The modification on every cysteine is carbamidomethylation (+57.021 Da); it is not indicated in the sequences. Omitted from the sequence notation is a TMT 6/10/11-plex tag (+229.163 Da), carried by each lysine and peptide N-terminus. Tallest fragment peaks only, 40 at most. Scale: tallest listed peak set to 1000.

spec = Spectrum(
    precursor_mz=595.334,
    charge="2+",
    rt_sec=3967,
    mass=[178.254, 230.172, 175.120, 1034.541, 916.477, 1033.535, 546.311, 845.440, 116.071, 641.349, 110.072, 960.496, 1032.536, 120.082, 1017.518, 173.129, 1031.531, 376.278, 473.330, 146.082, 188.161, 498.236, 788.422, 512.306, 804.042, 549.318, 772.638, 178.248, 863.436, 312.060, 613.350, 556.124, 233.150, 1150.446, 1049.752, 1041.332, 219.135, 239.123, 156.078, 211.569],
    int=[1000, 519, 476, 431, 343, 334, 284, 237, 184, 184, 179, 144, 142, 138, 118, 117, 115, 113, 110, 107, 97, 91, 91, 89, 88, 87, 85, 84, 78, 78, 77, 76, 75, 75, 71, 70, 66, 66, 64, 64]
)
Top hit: PQGEFGAVR - 0.99
PTMs: only the fixed ones
Chemical formula: C50[13C]4H85N14[15N]O15
Calculated monoisotopic mass: 1188.6454 Da
Explained intensity: 34%
Protein: Molybdopterin oxidoreductase (Dhaf_3471, B8FQ28)
Taxon: Desulfitobacterium hafniense
Measured neutral mass: 1188.653 Da
Order not fixed by the main ion series: Q2-G3
Fragment annotation:
ion	m/z
y1	175.120
y5	549.318
y8	863.436
b3	512.306
b4	641.349
b5	788.422
b6	845.440
b7	916.477
a4	613.350
Imm-F	120.082
cleaved tag	230.172

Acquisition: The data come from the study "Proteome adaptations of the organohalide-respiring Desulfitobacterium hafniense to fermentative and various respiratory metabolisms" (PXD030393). Organism: Desulfitobacterium hafniense DCB-2. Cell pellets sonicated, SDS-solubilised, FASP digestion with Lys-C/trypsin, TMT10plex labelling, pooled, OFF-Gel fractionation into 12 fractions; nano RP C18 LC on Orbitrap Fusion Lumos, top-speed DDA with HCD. Experimental condition: strain: DCB-2; material: cells; extract: OFF-Gel peptide fraction; fraction: 08. Proteins were digested with trypsin. Instrument used: Orbitrap Fusion Lumos. Fragmentation used: HCD.